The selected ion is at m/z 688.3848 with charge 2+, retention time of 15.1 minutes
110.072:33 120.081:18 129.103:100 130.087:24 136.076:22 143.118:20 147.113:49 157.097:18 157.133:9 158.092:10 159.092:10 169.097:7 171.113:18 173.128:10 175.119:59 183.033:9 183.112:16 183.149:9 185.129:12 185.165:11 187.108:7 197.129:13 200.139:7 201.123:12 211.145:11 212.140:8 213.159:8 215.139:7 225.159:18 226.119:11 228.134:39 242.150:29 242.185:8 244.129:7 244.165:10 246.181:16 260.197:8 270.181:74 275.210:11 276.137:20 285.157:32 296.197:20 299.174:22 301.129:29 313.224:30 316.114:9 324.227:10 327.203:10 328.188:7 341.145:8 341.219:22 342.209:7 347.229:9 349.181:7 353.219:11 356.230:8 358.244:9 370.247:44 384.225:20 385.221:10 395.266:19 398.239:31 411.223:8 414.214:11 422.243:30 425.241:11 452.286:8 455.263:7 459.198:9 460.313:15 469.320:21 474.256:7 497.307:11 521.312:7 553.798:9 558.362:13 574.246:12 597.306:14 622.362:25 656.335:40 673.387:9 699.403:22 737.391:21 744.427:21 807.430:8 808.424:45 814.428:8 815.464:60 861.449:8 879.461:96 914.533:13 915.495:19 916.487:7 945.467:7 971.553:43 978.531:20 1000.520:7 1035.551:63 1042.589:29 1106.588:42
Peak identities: y1 +K at 147.11, y2 +K at 275.21, y3 +M[Oxidation] at 422.24, y4 +V at 521.31, y5 +T at 622.36, y6 +D at 737.39, y7 +A at 808.42, y8 +A at 879.46, y9 +V at 978.53, y10 +G at 1035.55, y11 +A at 1106.59, y11(2+) at 553.80, b2 +VG at 157.10, b3 +I at 270.18, b4 +A at 341.22, b5 +G at 398.24, b6 +V at 497.31, y1-17 at 130.09, y3-64 at 358.24, y5-64 at 558.36, y6-64 at 673.39, y7-64 at 744.43, y8-64 at 815.46, y8-18 at 861.45, y9-64 at 914.53, y10-64 at 971.55, y11-64 at 1042.59, a2 at 129.10, a3 at 242.19, a4 at 313.22, a5 at 370.25, internal AGV at 228.13, internal GIA at 242.15, internal GIAG at 299.17
Putative IDs: {"VGIAGVAADTVM[Oxidation]KK": "very high, 99%"}
PTMs: oxidation on M12
Formula: C59H106N16O19S
Calculated mass: 1374.7541 Da
Mass error: +0.7 ppm
Backbone bonds with an ion: 12 of 13
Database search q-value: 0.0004
Neutral mass: 1374.755 Da

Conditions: The protease used was trypsin. The measurements were made on Q Exactive.